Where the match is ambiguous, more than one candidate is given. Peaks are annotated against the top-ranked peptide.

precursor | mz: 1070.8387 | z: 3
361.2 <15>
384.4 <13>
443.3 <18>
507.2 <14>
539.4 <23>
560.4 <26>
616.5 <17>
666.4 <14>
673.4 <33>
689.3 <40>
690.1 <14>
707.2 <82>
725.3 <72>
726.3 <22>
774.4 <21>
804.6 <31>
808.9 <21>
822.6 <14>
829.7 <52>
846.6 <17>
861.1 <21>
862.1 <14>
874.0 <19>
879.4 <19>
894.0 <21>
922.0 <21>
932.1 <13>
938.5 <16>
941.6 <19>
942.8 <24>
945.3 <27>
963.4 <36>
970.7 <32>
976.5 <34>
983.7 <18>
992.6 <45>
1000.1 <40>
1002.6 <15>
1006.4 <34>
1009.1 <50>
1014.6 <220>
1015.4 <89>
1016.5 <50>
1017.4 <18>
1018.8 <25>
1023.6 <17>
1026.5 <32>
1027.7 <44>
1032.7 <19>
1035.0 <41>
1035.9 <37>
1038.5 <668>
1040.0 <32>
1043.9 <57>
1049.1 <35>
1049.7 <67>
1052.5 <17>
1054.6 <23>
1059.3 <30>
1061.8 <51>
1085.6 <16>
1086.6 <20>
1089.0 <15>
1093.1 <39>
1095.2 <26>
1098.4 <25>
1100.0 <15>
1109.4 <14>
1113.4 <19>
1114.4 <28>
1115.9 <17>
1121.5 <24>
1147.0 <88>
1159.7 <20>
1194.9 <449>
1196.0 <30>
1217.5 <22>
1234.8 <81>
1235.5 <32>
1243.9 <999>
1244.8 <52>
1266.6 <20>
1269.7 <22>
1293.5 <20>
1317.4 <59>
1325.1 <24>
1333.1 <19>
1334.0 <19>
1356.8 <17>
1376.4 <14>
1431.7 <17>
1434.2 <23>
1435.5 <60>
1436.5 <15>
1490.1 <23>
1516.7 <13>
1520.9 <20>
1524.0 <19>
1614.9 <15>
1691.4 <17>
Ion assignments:
* 673.4 = y7
* 970.7 = y10
* 1027.7 = y11
* 861.1 = y17^2
* 1014.6 = y20^2
* 1147.0 = y22^2
* 1243.9 = y24^2
* 1317.4 = y25^2
* 725.3 = b6
* 992.6 = b17^2
* 1269.7 = b23^2
* 1234.8 = y24-H2O^2
* 560.4 = b5-H2O
* 707.2 = b6-H2O
* 1000.1 = b18-H3PO4^2
* 1043.9 = b19-H3PO4^2
* 1435.5 = b28-H3PO4^2
* 1194.9 = y24-H3PO4^2 or y23^2
* 1038.5 = p-H3PO4^3
* 726.3 = b6 iso1
Likeliest peptide: SVDFEM[+15.9949]PPPS[+79.9663]PPLNLHELSGPAEGASLTPK (confident)
Modified residues: oxidation on M6 and phosphorylation on S10 | Precursor mass error: -1.5 ppm | Bonds covered: 9 of 29 | Protein: SRC kinase signaling inhibitor 1 (SRCIN1, Q9C0H9) | Protein's organism: Homo sapiens | Stretches of unproven order: S1-E5, P9-S10, P11-L13, N14-E17, L18-S19, P21-E23, G24-K30

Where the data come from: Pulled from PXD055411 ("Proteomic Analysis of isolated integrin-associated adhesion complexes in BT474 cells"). Species of origin: Homo sapiens. The sample: strain: BT474; material: isolated integrin-associated adhesion complexes. The peptides were measured on LTQ FT. Low-resolution MS/MS; allow 0.5 m/z on fragment masses.